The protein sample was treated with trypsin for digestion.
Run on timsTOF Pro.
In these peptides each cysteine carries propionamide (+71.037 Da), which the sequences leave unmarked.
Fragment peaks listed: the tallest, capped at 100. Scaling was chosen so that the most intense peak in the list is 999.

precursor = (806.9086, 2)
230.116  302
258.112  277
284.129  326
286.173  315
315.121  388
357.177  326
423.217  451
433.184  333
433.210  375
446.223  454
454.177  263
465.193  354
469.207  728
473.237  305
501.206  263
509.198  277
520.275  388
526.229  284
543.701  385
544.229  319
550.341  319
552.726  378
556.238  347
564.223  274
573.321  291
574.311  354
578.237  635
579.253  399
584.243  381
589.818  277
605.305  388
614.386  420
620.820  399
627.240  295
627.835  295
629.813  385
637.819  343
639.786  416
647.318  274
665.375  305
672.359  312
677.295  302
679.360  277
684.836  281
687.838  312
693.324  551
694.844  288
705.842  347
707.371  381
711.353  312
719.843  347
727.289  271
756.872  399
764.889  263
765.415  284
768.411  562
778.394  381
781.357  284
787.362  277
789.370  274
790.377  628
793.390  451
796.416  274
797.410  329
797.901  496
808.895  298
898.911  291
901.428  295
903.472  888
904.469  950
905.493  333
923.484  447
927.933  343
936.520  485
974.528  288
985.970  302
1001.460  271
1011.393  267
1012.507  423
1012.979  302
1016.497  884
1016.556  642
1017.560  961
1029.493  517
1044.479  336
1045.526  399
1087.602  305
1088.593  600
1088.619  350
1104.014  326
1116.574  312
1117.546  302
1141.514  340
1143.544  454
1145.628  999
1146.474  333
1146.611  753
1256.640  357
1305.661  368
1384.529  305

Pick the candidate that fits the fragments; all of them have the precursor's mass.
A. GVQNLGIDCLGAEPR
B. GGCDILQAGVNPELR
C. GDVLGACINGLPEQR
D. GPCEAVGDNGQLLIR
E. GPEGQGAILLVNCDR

E, which is GPEGQGAILLVNCDR.

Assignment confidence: 99%
Marked peaks:
578.237,y(4)+
677.295,y(5)+
790.377,y(6)+
903.472,y(7)+
1016.556,y(8)+
1087.602,y(9)+
778.394,y(14)++
284.129,b(3)+
469.207,b(5)+
526.229,b(6)+
936.520,b(10)+
627.835,y(11)-H2O++
509.198,b(6)-NH3+
579.253,b(7)-H2O+
693.324,b(8)-NH3+
1017.560,b(11)-H2O+
1305.661,b(13)-H2O+
797.901,precursor-H2O++
904.469,y(7)+ iso1